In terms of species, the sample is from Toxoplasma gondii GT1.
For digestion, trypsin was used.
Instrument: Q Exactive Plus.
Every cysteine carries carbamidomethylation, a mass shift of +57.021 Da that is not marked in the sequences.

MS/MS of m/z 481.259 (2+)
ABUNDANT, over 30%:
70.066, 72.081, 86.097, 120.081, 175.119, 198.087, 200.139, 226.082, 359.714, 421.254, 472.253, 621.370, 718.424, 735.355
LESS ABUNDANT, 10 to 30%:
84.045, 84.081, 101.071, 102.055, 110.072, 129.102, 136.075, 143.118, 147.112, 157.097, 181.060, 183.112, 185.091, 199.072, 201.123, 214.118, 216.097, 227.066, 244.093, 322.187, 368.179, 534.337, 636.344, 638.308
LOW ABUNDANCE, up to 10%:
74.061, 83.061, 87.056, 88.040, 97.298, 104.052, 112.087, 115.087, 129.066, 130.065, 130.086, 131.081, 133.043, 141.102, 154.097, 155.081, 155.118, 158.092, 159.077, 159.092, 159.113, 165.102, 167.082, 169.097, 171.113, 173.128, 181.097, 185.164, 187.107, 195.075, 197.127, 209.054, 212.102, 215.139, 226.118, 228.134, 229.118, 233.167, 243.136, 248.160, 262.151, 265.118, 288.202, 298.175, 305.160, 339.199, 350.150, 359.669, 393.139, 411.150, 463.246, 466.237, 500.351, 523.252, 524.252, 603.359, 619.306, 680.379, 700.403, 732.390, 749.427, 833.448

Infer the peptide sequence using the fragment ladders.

Precursor neutral mass is 960.503 Da (m/z 481.259, charge state 2+).

y series | from C-terminus | start H2O + H+ (19.018):
y1 175.119: +156.101 = R
y2 322.187: +147.068 = F
y3 421.254: +99.067 = V
y4 534.337: +113.083 = L/I
y5 621.370: +87.033 = S
y6 718.424: +97.054 = P
y7 833.448: +115.024 = D
Step from the last y ion to MH+: 128.06 = Q

The peptide comes out as QDPSLVFR, calculated mass 960.503 Da. Note that the steps do not separate L from I.

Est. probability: 99%
Assignments:
mz,ion
175.119,y1 +R
322.187,y2 +F
421.254,y3 +V
534.337,y4 +L
621.370,y5 +S
718.424,y6 +P
359.714,y6^2
833.448,y7 +D
244.093,b2 +QD
158.092,y1-NH3
305.160,y2-NH3
603.359,y5-H2O
226.082,b2-H2O
227.066,b2-NH3
411.150,b4-NH3
523.252,b5-H2O
101.071,a1
216.097,a2
472.253,precursor-H2O^2
157.097,int(PS-CO)
167.082,int(PS-H2O)
173.128,int(SL-CO)
183.112,int(SL-H2O)
185.091,int(PS)
201.123,int(SL)
298.175,int(PSL)
70.066,immonium P
72.081,immonium V
84.045,immonium Q-NH3
86.097,immonium L/I
88.040,immonium D
112.087,immonium R-NH3
120.081,immonium F